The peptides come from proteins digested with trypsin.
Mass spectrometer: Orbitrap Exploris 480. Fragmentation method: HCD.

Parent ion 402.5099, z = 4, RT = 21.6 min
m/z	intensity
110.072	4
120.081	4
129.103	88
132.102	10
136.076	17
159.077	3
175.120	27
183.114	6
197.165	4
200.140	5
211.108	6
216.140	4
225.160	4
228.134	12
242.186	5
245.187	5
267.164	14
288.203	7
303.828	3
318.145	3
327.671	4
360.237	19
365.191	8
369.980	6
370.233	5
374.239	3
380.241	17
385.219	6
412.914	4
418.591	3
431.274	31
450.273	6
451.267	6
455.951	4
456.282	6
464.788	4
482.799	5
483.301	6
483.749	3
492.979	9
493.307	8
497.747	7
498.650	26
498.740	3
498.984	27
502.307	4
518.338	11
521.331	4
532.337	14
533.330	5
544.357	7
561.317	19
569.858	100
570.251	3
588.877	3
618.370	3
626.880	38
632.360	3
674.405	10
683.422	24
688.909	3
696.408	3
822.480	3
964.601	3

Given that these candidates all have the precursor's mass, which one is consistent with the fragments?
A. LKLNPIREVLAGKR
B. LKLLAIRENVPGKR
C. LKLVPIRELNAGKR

A.

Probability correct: 99%
Labelled peaks: y1 at 175.120 | y3 at 360.237 | y4 at 431.274 | y4++ at 216.140 | y5 at 544.357 | y8++ at 464.788 | y9++ at 521.331 | y10++ at 569.858 | y10+++ at 380.241 | y11++ at 626.880 | y12++ at 683.422 | y12+++ at 455.951 | y13+++ at 498.650 | y13++++ at 374.239 | b2 at 242.186 | b8 at 964.601 | b8++ at 482.799 | b9++ at 532.337 | b10++ at 588.877 | y11-NH3++ at 618.370 | b2-NH3 at 225.160 | internal LN-CO at 200.140 | internal LN at 228.134 | internal REV at 385.219 | y12+++ 13C at 456.282 | y13+++ 13C at 498.984